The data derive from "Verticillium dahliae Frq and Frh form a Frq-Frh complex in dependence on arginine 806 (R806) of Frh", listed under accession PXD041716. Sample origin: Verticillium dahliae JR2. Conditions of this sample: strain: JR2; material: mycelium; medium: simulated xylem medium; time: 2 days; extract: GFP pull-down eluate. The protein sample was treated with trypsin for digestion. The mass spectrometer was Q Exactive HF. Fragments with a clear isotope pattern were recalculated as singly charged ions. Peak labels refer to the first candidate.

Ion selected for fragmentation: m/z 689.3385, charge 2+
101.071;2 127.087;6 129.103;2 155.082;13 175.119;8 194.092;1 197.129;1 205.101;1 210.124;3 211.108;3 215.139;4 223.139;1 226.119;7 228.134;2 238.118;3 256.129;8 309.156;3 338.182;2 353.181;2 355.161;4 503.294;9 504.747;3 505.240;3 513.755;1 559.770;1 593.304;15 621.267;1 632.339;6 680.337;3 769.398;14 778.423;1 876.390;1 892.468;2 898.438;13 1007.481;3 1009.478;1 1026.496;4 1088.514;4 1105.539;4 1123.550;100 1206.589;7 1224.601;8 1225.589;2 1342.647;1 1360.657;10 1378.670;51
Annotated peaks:
y1	175.119
y5	593.304
y7	778.423
y8	892.468
y9	1007.481
y10-NH3++	559.770
b3-H2O	353.181
a2	215.139
p-H2O++	680.337
imm(Q)	101.071
Match: ELQDNGKPYSAR 90%
Mods: none
Molecular formula: C58H92N18O21
Monoisotopic mass: 1376.6684 Da
Share of listed intensity explained: 12%
Protein match: Fructose-1,6-bisphosphatase (BJF96_g3034, A0A2J8F4M6)
Order taken from the database: E1-Q3, G6-K7, P8-A11